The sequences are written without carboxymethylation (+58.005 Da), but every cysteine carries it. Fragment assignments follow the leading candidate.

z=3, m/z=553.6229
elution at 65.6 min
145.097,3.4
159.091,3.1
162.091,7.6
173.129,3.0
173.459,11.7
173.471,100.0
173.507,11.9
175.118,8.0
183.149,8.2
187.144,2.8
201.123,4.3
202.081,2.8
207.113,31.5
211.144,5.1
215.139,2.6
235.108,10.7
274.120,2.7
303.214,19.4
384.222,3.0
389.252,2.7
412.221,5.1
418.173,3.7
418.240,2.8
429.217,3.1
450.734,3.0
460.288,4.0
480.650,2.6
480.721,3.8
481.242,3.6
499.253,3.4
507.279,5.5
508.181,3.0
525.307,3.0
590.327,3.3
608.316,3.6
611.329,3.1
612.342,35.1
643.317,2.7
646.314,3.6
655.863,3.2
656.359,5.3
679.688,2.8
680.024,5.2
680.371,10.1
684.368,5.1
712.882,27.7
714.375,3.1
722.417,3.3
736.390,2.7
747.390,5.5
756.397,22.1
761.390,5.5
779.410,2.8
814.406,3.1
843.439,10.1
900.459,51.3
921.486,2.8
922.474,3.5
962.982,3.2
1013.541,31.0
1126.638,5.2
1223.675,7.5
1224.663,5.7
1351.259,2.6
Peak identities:
* 175.12 = y1 +R
* 303.21 = y2 +K
* 418.24 = y3 +D
* 680.37 = y5 +YV
* 843.44 = y6 +Y
* 900.46 = y7 +G
* 450.73 = y7^2
* 1013.54 = y8 +L
* 507.28 = y8^2
* 1126.64 = y9 +I
* 1223.68 = y10 +P
* 612.34 = y10^2
* 655.86 = y11^2 +S
* 684.37 = y12^2 +G
* 712.88 = y13^2 +G
* 756.40 = y14^2 +S
* 235.11 = b2 +FS
* 646.31 = b7
* 747.39 = y14-H2O^2
* 274.12 = b3-H2O
* 418.17 = b5-H2O
* 207.11 = a2
* 183.15 = int PI-CO
* 202.08 = int SGG
* 211.14 = int PI
First choice: FSGGSPILGYYVDKR
Confidence: low, 50%
Other contenders: FSGGSPIIGYYVDKR - low, 50%
Measured neutral mass: 1657.847 Da

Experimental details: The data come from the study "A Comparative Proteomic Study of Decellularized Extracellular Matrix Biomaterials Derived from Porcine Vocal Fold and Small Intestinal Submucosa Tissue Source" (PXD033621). Biological source: Sus scrofa. Vocal fold dECM made by NaCl lysis, nuclease and isopropanol washes, then cryomilling. Lysates run as a single stacking gel band, reduced with DTT, alkylated with iodoacetic acid, trypsin digested. Nano-LC C18 3 h gradient, Orbitrap Fusion, HCD top speed. Conditions of this sample: material: vocal fold; treatment: decellularized. Proteins were cut into peptides with trypsin. The instrument in this experiment was Orbitrap Fusion.